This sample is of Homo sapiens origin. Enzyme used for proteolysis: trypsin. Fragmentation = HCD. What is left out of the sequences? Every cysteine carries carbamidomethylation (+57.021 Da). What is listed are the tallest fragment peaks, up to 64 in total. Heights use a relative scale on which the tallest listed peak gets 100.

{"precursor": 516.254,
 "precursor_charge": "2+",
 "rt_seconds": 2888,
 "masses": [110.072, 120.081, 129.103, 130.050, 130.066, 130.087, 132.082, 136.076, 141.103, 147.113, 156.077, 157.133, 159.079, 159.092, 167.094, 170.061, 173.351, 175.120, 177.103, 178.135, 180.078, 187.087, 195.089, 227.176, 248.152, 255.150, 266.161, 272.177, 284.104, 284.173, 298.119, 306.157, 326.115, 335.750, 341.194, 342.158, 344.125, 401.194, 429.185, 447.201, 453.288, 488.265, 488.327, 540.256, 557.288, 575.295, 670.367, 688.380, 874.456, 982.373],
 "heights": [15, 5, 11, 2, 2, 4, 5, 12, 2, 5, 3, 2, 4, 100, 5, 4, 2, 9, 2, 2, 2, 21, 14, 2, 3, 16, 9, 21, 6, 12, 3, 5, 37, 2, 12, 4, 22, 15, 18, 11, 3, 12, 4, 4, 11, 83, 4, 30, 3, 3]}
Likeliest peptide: [Acetyl]-DWISFGHK [0.99]
Molecular formula: C49H66N12O13
Share of listed intensity explained: 68%
Bonds covered: 7 of 7
Neutral mass: 1030.493 Da
Residues whose order the peaks leave open: none
Assigned peaks:
m/z 110.072: imm. H
m/z 120.081: imm. F
m/z 129.103: y1-H2O
m/z 130.050: a1
m/z 130.087: y1-NH3
m/z 147.113: y1
m/z 159.092: imm. W
m/z 167.094: internal GH-CO
m/z 195.089: internal GH
m/z 266.161: y2-H2O
m/z 284.173: y2
m/z 326.115: b2-H2O
m/z 341.194: y3
m/z 342.158: internal FGH
m/z 344.125: b2
m/z 488.265: y4
m/z 557.288: y5-H2O
m/z 575.295: y5
m/z 670.367: y6-H2O
m/z 688.380: y6
m/z 874.456: y7